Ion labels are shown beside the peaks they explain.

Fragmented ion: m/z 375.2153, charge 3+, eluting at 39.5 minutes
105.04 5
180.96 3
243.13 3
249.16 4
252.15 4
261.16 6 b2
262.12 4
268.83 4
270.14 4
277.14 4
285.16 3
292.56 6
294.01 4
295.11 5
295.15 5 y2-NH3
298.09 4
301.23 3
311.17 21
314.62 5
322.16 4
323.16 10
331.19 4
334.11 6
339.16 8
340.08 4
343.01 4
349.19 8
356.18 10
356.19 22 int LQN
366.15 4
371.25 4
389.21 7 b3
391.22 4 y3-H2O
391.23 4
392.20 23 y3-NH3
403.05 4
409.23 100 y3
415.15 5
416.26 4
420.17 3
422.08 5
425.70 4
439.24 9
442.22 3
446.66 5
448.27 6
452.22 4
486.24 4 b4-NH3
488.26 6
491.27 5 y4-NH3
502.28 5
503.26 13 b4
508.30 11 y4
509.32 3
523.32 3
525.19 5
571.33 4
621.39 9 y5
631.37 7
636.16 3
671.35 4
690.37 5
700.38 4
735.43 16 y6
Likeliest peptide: FLQNLVPHR [99%]
PTMs: none
Chemical formula: C52H82N16O12
Bond coverage: 5 of 8
From protein: Fanconi anemia group I protein (FANCI, Q9NVI1)
Measured neutral mass: 1122.624 Da
Order not shown by the fragments: F1-L2, P7-R9

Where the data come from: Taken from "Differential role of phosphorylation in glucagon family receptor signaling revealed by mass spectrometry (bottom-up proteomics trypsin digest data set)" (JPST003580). Derived from Homo sapiens. Experimental condition: strain: FreeStyle 293-F; material: cells; treatment: vehicle (DMSO); time: 10 min. Enzyme used for proteolysis: trypsin.